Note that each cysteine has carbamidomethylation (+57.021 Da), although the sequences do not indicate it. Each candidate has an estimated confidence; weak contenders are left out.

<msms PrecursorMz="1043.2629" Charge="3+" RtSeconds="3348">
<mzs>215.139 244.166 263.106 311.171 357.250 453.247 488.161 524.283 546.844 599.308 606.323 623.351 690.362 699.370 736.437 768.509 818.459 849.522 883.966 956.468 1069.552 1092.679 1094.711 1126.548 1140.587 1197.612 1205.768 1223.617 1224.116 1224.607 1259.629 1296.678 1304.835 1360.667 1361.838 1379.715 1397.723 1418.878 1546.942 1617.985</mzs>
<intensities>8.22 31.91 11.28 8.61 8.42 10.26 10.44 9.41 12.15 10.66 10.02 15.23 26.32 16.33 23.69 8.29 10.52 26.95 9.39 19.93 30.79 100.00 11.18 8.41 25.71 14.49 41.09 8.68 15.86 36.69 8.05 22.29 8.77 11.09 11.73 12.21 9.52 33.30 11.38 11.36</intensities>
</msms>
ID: NDEELNKLLAGVTIAQGGVLPNIQAVLLPK
Probability correct: 99%
Other candidates: none
Modifications: none | Elemental formula: C140H239N37O43 | Mass error: +0.5 ppm | Explained intensity: 73% | Cleavages seen: 17 of 29 | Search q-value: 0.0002
Peak assignments: 1092.679 y10 | 1205.768 y11 | 1418.878 y14 | 244.166 y2 | 1069.552 b9 | 690.362 b13-H2O²⁺ | 1140.587 b10 | 1296.678 b12 | 956.468 b8 | 699.370 b13²⁺ | 623.351 int PNIQAV | 1197.612 b11 | 1379.715 b13-H2O | 546.844 y10²⁺ | 1361.838 y13 | 1546.942 y15 | 1617.985 y16 | 599.308 b11²⁺ | 488.161 b4 | 453.247 int PNIQ | 1397.723 b13 | 524.283 int PNIQA | 883.966 b17²⁺ | 1304.835 y12 | 357.250 y3 | 768.509 y7 | 215.139 int TI

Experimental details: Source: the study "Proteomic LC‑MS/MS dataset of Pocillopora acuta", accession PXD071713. The biological source of the sample is Pocillopora acuta. The sample: material: whole larvae (pool of 10); time: planula larva. Digestion of the proteins employed trypsin. The peptide ions were fragmented by HCD; the mass spectrometer was Q Exactive HF.